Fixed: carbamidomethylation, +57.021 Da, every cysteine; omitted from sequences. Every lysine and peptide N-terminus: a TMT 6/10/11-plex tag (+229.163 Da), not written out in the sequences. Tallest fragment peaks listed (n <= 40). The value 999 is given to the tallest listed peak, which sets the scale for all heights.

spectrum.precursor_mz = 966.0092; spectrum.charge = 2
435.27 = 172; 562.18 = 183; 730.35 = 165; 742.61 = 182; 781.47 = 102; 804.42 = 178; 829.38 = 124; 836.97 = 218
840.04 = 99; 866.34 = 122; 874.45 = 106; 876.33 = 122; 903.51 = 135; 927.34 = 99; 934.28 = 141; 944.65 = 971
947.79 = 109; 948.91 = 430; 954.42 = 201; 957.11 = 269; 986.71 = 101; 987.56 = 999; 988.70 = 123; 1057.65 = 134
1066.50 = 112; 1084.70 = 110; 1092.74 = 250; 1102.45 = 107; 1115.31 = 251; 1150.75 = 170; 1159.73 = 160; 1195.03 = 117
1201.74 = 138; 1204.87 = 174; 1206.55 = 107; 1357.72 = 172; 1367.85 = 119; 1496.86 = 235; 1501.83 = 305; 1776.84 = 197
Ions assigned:
y7	987.56
b8	944.65
y13	1501.83
p-H2O++	957.11
b12	1496.86
y13-H2O++	742.61
b10	1204.87
y3	435.27
y11	1357.72
b6	730.35
y9	1201.74
b9	1057.65
y7 M+1	988.70
b11	1367.85
y8	1102.45
y6	874.45
Sequence: SLGSGVVDLFYEPYR
Posterior probability: 99%
Competing matches: none close
PTMs: only the fixed ones | Molecular formula: C87[13C]4H136N19[15N]O26 | Calculated monoisotopic mass: 1930.0039 Da | Cleavages seen: 9 of 14 | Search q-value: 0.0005 | Protein's organism: Paratrimastix pyriformis | Precursor neutral mass: 1930.004 Da | Order taken from the database: S1-L2, G3-S4, G5-V6, P13-R15

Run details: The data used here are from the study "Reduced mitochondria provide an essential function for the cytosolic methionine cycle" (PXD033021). The sample was obtained from Paratrimastix pyriformis. Experimental condition: material: cells; tmt channels: differential centrifugation subcellular fractions (LOPIT). The proteins underwent trypsin digestion. Recorded with CID fragmentation (instrument: Orbitrap Fusion). Fragment tolerance: 0.5 m/z.